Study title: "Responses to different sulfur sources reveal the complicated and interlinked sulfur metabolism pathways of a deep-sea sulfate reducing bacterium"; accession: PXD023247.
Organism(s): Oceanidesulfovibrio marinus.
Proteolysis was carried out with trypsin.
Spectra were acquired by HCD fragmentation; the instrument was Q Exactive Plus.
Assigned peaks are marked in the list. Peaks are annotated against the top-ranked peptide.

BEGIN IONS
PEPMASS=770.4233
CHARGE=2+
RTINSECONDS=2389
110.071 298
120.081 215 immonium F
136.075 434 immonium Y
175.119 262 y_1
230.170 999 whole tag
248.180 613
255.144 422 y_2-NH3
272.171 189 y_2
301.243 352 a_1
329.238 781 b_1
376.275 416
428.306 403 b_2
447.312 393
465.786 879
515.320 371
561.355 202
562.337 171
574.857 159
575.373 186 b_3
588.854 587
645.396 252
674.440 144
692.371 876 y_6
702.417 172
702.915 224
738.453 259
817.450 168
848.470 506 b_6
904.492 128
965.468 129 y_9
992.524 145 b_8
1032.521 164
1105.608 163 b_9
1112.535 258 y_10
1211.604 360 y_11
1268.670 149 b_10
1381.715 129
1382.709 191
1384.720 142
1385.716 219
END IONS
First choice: (tmt)-VVFTGDSGLYPR - 99%
Modified residues: a TMT 6/10/11-plex tag on the N-terminus
Chemical formula: C68[13C]4H111N16[15N]O20
Monoisotopic mass: 1538.8296 Da
Precursor error: +1.6 ppm
Intensity explained: 52%
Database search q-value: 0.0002
From protein: MBL fold metallo-hydrolase (E8L03_03655, A0ABX6NCK7)
Neutral mass: 1538.832 Da
Order not shown by the fragments: T4-D6, S7-G8